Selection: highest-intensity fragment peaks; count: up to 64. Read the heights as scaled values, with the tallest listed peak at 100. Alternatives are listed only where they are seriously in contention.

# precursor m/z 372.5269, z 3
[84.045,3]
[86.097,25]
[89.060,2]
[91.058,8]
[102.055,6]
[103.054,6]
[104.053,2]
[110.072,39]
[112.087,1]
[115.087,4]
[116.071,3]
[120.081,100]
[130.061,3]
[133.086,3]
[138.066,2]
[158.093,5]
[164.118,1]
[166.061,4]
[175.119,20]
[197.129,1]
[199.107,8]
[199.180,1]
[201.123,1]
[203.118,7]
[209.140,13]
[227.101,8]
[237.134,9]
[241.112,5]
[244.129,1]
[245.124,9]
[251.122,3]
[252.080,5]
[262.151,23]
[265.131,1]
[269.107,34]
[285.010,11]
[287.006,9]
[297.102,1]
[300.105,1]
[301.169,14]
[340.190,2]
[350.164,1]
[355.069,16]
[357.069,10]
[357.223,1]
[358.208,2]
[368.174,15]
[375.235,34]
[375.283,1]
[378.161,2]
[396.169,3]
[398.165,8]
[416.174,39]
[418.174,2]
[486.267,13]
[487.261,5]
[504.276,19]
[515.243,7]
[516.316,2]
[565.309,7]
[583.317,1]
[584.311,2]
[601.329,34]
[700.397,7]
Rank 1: FMHVPELSR
Chance of being right: 99%
Formula: C50H78N14O13S | Monoisotopic mass: 1114.5593 Da | Mass error: -0.4 ppm | Intensity explained: 80% | Bonds covered: 6 of 8 | Observed mass: 1114.559 Da
Peak identities: y1 at 175.119 | y2 at 262.151 | y3 at 375.235 | y4 at 504.276 | y5 at 601.329 | y5 2+ at 301.169 | y6 at 700.397 | b3 at 416.174 | b4 at 515.243 | y1-NH3 at 158.093 | y2-NH3 at 245.124 | y3-H2O at 357.223 | y3-NH3 at 358.208 | y4-H2O at 486.267 | y4-NH3 2+ at 244.129 | y5-H2O at 583.317 | b3-H2O at 398.165 | a2 at 251.122 | int. VP at 197.129 | int. PE-CO at 199.107 | int. LS at 201.123 | int. HV-CO at 209.140 | int. PE at 227.101 | int. HV at 237.134 | int. MH-CO at 241.112 | int. MH at 269.107 | int. MHV at 368.174 | immonium E-H2O at 84.045 | immonium L/I at 86.097 | immonium E at 102.055 | immonium M at 104.053 | immonium H at 110.072 | immonium R-NH3 at 112.087 | immonium F at 120.081

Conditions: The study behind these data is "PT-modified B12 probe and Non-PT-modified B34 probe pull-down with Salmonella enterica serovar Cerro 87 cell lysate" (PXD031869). Material from Salmonella enterica subsp. enterica serovar Cerro was analysed. Experimental condition: strain: Cerro 87; material: cell lysate pull-down; medium: LB; treatment: PT-modified DNA probe B12 pull-down. Proteins were cut into peptides with trypsin. The spectra were recorded on Q Exactive.